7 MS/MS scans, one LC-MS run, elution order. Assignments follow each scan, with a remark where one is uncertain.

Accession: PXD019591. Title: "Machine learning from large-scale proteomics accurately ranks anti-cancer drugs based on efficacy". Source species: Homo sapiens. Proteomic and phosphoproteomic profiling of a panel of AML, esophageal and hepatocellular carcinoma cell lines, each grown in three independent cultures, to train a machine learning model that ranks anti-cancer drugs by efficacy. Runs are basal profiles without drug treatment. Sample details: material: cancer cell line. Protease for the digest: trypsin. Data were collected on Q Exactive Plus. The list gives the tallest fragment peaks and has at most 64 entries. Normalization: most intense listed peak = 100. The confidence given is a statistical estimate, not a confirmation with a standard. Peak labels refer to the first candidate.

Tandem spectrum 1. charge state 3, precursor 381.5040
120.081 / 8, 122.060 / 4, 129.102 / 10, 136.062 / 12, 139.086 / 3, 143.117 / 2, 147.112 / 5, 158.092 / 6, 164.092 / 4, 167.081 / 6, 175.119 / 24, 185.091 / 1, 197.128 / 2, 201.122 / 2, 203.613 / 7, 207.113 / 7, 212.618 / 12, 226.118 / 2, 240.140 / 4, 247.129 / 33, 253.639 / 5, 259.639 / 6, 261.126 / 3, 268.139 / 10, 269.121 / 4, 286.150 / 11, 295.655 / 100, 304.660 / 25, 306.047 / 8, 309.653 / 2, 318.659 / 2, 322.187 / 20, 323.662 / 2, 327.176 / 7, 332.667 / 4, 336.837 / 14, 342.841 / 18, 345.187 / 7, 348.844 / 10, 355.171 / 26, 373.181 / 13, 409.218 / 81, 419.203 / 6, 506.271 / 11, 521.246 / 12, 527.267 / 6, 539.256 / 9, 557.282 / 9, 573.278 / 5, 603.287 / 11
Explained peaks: y1 +R = 175.119; y2 +F = 322.187; y3 +S = 409.218; y4 +P = 506.271; y4(2+) = 253.639; b2 +ER = 286.150; b3 +S = 373.181; y1-NH3 = 158.092; b2-H2O = 268.139; b2-NH3 = 269.121; b3-H2O = 355.171; b5-H3PO4 = 539.256; b6-H3PO4(2+) = 318.659; a3 = 345.187; precursor-H3PO4(3+) = 348.844; internal SP-H2O = 167.081; internal SP = 185.091; immonium F = 120.081
Plausible peptides:
  ERSPS(+79.97)PSFR, likely, 65%
  ERS(+79.97)PSPSFR, unlikely, 35%
Species: Homo sapiens

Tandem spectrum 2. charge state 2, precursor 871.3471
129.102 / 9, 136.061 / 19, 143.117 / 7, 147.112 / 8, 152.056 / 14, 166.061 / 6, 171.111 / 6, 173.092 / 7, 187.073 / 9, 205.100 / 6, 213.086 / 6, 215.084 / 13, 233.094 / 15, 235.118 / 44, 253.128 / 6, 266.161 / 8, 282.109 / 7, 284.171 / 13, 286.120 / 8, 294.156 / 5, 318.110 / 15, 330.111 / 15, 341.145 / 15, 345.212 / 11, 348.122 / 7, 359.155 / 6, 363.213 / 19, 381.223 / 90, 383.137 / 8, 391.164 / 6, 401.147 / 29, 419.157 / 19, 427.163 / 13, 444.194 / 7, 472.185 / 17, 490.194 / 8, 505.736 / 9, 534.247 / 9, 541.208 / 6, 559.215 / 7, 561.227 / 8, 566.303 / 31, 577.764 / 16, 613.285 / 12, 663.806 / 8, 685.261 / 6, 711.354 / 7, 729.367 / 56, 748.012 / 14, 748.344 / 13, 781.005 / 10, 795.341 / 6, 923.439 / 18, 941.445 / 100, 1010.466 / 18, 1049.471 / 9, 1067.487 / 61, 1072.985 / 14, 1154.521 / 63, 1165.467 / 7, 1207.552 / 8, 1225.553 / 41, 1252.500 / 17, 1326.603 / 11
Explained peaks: y1 +K = 147.112; y2 +H = 284.171; y3 +P = 381.223; y5 +GQ = 566.303; y6 +Y = 729.367; y8 +PD = 941.445; y10 +GS(+79.97) = 1165.467; y11 +S = 1252.500; b2 +AD = 187.073; b3 +M = 318.110; b4 +T = 419.157; b5 +A = 490.194; y1-H2O = 129.102; y2-H2O = 266.161; y3-H2O = 363.213; y8-H2O = 923.439; y9-H3PO4 = 1010.466; y9-H3PO4(2+) = 505.736; y10-H3PO4 = 1067.487; y10-H3PO4(2+) = 534.247; y11-H3PO4 = 1154.521; y11-H3PO4(2+) = 577.764; y12-H3PO4 = 1225.553; y12-H3PO4(2+) = 613.285; y13-H3PO4 = 1326.603; y13-H3PO4(2+) = 663.806; b4-H2O = 401.147; b5-H2O = 472.185; b6-H2O = 559.215; a4 = 391.164; internal TA = 173.092; internal MT-CO = 205.100; internal PD = 213.086; internal MT-H2O = 215.084; internal MT = 233.094; internal PH = 235.118; internal DMT-H2O = 330.111; internal DMT = 348.122; internal PDYGQ = 561.227
Plausible peptides:
  ADMTASGS(+79.97)PDYGQPHK, confident, 99%
Molecular formula: C69H105N20O29PS
Mass error: -1.0 ppm
Intensity explained: 79%
Species: Homo sapiens

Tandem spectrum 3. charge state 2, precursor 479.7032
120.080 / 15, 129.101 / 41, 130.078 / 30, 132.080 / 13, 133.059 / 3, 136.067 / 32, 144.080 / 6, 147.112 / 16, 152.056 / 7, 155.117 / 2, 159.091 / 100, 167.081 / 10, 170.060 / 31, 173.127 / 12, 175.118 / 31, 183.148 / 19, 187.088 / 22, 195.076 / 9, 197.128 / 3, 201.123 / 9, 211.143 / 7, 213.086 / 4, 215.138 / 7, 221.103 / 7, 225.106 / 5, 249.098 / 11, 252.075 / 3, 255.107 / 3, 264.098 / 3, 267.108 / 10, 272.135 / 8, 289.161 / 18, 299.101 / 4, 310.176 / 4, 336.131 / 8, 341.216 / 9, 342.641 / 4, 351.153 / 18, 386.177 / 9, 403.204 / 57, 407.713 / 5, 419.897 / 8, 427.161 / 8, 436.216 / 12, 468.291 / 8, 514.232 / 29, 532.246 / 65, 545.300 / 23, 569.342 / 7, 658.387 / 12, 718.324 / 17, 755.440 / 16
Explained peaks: y1 +R = 175.118; y2 +N = 289.161; y3 +N = 403.204; y4 +E = 532.246; y5 +W = 718.324; b3 +(-17.03)-QEW = 427.161; y2-NH3 = 272.135; y3-NH3 = 386.177; y4-H2O = 514.232; y5-NH3(2+) = 351.153; a2 = 213.086; immonium W = 159.091
Plausible peptides:
  (-17.03)-QEWENNR, confident, 99%
Molecular formula: C40H55N13O15
Mass error: -2.3 ppm
Intensity explained: 44%
Species: Homo sapiens

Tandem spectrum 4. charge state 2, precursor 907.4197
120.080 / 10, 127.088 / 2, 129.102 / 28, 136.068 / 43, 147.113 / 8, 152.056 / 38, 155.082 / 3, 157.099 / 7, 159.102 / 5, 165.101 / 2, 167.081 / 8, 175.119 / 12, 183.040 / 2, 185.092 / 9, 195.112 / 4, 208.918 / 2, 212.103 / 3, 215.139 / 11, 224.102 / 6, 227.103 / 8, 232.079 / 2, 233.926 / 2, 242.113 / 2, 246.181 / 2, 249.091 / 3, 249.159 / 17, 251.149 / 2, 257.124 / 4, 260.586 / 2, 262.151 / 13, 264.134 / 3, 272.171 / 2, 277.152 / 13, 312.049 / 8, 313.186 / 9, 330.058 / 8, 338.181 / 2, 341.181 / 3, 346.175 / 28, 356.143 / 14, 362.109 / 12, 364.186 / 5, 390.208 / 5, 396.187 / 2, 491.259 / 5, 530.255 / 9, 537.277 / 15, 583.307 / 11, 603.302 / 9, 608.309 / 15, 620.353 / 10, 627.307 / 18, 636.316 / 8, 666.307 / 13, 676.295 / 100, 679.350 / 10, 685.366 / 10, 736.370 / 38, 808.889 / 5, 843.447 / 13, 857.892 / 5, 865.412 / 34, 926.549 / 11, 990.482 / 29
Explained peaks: y1 +R = 175.119; y2 +S = 262.151; y6 = 666.307; y9 +PNI = 990.482; y12(2+) +PPS(+79.97) = 676.295; b2 +YL = 277.152; b3 +S = 364.186; y10-H3PO4(2+) = 530.255; y12-H3PO4(2+) = 627.307; b3-H2O = 346.175; a2 = 249.159; internal PPS(+79.97) = 362.109
Plausible peptides:
  YLSVPPS(+79.97)PNISTSESR, confident, 99%
Molecular formula: C75H121N20O30P
Mass error: -2.6 ppm
Intensity explained: 36%
Species: Homo sapiens

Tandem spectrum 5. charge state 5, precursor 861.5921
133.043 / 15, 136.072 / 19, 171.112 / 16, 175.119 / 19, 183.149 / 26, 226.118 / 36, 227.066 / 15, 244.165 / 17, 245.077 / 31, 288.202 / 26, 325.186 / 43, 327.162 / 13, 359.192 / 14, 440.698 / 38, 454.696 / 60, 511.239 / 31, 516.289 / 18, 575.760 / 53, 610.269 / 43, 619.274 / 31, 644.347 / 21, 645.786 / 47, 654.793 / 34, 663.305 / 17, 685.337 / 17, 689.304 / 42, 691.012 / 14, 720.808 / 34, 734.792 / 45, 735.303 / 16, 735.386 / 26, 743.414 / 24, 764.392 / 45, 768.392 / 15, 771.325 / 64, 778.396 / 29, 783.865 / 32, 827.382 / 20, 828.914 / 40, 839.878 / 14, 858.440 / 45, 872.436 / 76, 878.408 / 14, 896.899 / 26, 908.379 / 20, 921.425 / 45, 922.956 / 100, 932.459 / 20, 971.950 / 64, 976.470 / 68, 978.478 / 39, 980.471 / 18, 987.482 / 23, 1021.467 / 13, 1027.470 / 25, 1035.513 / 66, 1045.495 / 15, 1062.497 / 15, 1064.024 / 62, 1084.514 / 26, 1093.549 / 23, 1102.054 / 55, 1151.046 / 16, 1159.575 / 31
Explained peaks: y2 +PK = 244.165; b7 = 771.325; b8 +H = 908.379; b8(2+) = 454.696; b9 +L = 1021.467; b9(2+) = 511.239; b10(2+) +E = 575.760; b11(2+) +S = 619.274; b12(2+) +A = 654.793; b15(2+) +C(+57.02)PL = 839.878; b16(2+) +N = 896.899; y20-H3PO4(2+) = 1151.046; b11-H2O(2+) = 610.269; b12-H2O(2+) = 645.786; internal PLN = 325.186; immonium C(cam) = 133.043
Plausible peptides:
  DREGPTDHLESAC(+57.02)PLNLPLQNNHTAADMYLS(+79.97)PVRS(+79.97)PK, possible, 55%
  DREGPTDHLESAC(+57.02)PLNLPLQNNHTAADMY(+79.97)LSPVRS(+79.97)PK, unlikely, 15%
  DREGPTDHLESAC(+57.02)PLNLPLQNNHTAADMY(+79.97)LS(+79.97)PVRSPK, unlikely, 10%

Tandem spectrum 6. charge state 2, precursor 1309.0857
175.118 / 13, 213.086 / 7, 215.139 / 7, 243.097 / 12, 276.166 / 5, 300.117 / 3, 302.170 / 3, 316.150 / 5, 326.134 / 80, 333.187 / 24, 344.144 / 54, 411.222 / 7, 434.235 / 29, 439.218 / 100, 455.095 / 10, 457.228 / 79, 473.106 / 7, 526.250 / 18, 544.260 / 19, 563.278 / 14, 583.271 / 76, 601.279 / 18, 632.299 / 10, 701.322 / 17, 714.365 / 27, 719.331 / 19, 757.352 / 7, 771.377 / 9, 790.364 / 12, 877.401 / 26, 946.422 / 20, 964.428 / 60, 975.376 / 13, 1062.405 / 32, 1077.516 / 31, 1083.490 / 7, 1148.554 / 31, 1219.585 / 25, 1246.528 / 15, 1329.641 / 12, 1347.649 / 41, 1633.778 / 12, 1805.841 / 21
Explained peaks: y1 +R = 175.118; y2 +T = 276.166; y3 +G = 333.187; y4 +T = 434.235; y5 +E = 563.278; y9 = 975.376; y10 +S = 1062.405; y12 +AL = 1246.528; b2 +(+42.01)-AE = 243.097; b3 +T = 344.144; b4 +L = 457.228; b5 +S = 544.260; b6 +G = 601.279; b7 +L = 714.365; y6-H3PO4 = 632.299; y7-H3PO4 = 719.331; y8-H3PO4 = 790.364; y9-H3PO4 = 877.401; y10-H3PO4 = 964.428; y11-H3PO4 = 1077.516; y12-H3PO4 = 1148.554; y13-H3PO4 = 1219.585; y15-H3PO4 = 1347.649; y19-H3PO4 = 1633.778; b3-H2O = 326.134; b4-H2O = 439.218; b5-H2O = 526.250; b6-H2O = 583.271; b12-H2O = 1083.490; a3 = 316.150; internal TL = 215.139; internal TLS = 302.170
Plausible peptides:
  (+42.01)-AETLSGLGDSGAAGAAALSSASS(+79.97)ETGTR, probable, 90%
  (+42.01)-AETLSGLGDSGAAGAAALSSAS(+79.97)SETGTR, unlikely, 10%
Molecular formula: C101H170N31O48P
Mass error: +0.6 ppm
Intensity explained: 89%
Species: Homo sapiens

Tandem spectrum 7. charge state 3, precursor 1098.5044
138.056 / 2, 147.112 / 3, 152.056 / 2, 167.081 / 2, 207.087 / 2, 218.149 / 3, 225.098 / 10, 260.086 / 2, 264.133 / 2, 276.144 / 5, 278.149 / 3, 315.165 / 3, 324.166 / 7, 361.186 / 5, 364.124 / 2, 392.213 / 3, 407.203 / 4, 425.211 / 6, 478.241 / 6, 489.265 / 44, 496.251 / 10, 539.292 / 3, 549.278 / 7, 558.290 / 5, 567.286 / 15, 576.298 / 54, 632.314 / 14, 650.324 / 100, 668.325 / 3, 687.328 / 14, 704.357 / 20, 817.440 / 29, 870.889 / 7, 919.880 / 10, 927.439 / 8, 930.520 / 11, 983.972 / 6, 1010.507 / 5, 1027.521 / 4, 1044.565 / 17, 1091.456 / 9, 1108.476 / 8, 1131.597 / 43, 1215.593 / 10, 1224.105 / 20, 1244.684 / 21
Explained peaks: y1 +K = 147.112; y2 +A = 218.149; y4 +SS = 392.213; y5 +P = 489.265; y6 +S = 576.298; y7 +Q = 704.357; y8 +L = 817.440; y9 +L = 930.520; y10 +N = 1044.565; y11 +S = 1131.597; y12 +L = 1244.684; b2 +HS = 225.098; b3 +V = 324.166; b4 +T = 425.211; b5 +A = 496.251; b6 +A = 567.286; y6-H2O = 558.290; y7-NH3 = 687.328; b2-H2O = 207.087; b4-H2O = 407.203; b5-H2O = 478.241; b6-H2O = 549.278; b7-H3PO4 = 650.324; b11-H3PO4 = 1108.476; b19-H3PO4(2+) = 919.880; a6 = 539.292; internal SGD = 260.086; internal LSN = 315.165
Plausible peptides:
  HSVTAAT(+79.97)PPPS(+79.97)PTSGESGDLLSNLLQSPSSAK, possible, 60%
  HSVTAATPPPS(+79.97)PTSGES(+79.97)GDLLSNLLQSPSSAK, unlikely, 10%
  HSVTAAT(+79.97)PPPSPTSGES(+79.97)GDLLSNLLQSPSSAK, unlikely, 10%
  HSVTAATPPPS(+79.97)PTS(+79.97)GESGDLLSNLLQSPSSAK, unlikely, 5%
Species: Homo sapiens